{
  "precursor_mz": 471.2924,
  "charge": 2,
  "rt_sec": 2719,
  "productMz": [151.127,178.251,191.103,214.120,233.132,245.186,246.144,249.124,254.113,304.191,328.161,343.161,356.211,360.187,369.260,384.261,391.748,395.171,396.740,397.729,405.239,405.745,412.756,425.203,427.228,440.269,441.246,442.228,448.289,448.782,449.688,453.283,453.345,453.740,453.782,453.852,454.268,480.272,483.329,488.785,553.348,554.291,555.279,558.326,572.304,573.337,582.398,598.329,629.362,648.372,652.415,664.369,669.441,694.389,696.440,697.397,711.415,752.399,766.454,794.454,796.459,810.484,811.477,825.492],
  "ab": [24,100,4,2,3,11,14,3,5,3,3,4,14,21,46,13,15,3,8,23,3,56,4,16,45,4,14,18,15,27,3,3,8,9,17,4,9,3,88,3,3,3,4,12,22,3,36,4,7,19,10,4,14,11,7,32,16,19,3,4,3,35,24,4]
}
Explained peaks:
b5	483.329
b8++	405.745
internal VVNN	427.228
b6	582.398
b8	810.484
y3	360.187
y4-NH3	442.228
y2	246.144
y4-H2O	441.246
b4	384.261
y5	558.326
b8-H2O++	396.740
b7	696.440
y6	629.362
y3-NH3	343.161
internal VNN	328.161
y8-NH3	796.459
Top candidate: KLAAVVNNL
Certainty: 99%
Other possibilities: none
Calculated monoisotopic mass: 940.5706 Da; Precursor error: -0.3 ppm; Bonds covered: 6 of 8; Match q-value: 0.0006; Source protein: SH2/SH3 adapter protein NCK1 (NCK1, P16333); Location: 178-186; Species: Homo sapiens
Probable second peptide in the scan: RLVPSVNGV (2+), giving b3 369.260, b5 553.348, y6 572.304, b6 652.415, b7 766.454

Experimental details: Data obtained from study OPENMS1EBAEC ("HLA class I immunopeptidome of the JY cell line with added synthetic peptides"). Species: Homo sapiens. Experimental condition: strain: JY cell line. The samples were not digested with a protease. Note that fragmentation was by CID.